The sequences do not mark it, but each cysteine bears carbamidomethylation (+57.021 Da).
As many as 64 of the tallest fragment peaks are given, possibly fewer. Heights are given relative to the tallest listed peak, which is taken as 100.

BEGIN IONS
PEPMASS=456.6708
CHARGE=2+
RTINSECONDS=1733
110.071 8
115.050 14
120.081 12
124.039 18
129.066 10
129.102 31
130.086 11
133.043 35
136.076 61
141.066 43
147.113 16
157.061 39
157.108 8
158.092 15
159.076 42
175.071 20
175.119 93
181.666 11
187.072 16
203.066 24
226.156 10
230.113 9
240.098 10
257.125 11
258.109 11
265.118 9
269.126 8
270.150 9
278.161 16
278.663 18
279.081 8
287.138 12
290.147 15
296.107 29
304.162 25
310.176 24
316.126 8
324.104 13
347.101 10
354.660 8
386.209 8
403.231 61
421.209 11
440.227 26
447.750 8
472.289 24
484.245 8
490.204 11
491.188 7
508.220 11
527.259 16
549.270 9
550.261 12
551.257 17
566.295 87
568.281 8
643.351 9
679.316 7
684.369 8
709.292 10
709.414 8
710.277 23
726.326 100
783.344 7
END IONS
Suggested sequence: SDSDW(+31.99)DR (confidence 0.90)
Theoretical neutral mass: 911.3257 Da
Error: +1.5 ppm
Matched intensity: 18%
Cleavages seen: 4 of 6
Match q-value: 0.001
From protein: Chaperonin GroEL 1 (groEL1, P9WPE9)
Position in protein: 354-360
Peak identities:
y1	175.119
b2	203.066
y5	710.277
a2	175.071
y2	290.147
y1-NH3	158.092
y3	508.220
y3-H2O	490.204
y1-H2O	157.108
y3-NH3	491.188

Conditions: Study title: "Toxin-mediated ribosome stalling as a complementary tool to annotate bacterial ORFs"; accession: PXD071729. The sample was prepared from Mycobacterium tuberculosis H37Rv. The peptides come from proteins digested with trypsin. Mass spectrometer used: Orbitrap Eclipse.